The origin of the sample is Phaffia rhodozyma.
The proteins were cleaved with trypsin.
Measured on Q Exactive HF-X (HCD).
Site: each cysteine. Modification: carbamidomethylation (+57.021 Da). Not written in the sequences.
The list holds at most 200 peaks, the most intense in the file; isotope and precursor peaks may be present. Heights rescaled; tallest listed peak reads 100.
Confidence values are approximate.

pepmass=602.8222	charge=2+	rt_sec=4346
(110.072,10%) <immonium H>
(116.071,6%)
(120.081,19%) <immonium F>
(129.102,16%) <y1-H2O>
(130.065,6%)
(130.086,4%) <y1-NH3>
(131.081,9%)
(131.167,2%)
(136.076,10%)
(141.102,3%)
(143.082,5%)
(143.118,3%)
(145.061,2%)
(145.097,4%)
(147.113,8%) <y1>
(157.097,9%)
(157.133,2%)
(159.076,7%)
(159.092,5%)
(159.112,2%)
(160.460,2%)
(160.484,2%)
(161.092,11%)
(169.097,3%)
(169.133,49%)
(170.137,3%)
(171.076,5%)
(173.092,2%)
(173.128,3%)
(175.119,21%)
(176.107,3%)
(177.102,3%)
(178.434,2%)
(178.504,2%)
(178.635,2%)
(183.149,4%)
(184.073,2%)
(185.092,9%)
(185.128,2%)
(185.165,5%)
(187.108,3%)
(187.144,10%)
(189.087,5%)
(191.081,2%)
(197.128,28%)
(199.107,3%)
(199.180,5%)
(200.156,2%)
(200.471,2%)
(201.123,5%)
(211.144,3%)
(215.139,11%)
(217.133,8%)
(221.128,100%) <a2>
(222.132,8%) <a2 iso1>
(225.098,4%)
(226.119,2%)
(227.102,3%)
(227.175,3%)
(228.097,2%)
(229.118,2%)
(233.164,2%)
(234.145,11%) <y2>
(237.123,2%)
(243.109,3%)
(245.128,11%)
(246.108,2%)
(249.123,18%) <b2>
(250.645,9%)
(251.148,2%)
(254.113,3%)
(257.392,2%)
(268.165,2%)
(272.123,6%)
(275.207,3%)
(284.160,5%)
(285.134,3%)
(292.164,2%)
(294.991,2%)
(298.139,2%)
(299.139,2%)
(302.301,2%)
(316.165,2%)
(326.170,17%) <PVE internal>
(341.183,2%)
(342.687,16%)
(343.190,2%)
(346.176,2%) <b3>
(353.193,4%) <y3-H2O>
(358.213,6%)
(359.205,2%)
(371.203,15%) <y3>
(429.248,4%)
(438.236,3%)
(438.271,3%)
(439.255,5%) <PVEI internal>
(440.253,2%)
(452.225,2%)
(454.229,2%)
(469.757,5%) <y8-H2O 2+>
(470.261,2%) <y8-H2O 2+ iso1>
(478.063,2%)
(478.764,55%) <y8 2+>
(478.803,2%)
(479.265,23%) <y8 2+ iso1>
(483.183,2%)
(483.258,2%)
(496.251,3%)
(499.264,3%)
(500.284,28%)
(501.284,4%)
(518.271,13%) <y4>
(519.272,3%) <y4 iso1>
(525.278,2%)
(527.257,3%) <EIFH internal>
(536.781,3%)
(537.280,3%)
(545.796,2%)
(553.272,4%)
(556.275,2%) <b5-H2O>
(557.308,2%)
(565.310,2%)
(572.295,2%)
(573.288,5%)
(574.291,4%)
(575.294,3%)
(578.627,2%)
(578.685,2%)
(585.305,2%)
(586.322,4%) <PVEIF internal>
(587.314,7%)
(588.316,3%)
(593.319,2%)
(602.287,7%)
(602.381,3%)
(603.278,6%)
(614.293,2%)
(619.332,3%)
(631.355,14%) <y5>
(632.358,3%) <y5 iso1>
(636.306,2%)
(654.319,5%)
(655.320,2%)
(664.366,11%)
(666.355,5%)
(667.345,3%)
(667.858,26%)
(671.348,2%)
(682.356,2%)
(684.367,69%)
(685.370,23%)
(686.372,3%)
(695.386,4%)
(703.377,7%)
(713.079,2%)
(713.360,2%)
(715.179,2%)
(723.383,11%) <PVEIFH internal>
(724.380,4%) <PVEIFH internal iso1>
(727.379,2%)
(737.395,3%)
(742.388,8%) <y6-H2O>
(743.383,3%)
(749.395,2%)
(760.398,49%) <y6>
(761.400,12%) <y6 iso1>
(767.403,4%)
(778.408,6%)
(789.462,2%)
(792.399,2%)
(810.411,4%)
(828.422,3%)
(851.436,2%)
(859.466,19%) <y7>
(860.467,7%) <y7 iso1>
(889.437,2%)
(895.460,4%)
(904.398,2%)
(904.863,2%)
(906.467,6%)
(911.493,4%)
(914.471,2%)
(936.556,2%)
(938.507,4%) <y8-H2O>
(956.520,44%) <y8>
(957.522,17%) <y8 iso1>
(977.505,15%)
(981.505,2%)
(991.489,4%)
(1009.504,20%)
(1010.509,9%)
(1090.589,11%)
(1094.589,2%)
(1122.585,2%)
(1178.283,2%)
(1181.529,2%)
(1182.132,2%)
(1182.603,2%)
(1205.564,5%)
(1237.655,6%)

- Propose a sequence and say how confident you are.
  TFPVEIFHSK (0.99)
Likely also present: SASLGHTLQGGIPSPLDR, 3+, precursor 602.66. Ions: b2 159.08, y1 175.12, b3 246.11, y4 500.28, b6 553.27, y5 587.31, b7 654.32, y6 684.37, b8 767.40, b9 895.46, y9 911.49, b11 1009.50, b12 1122.59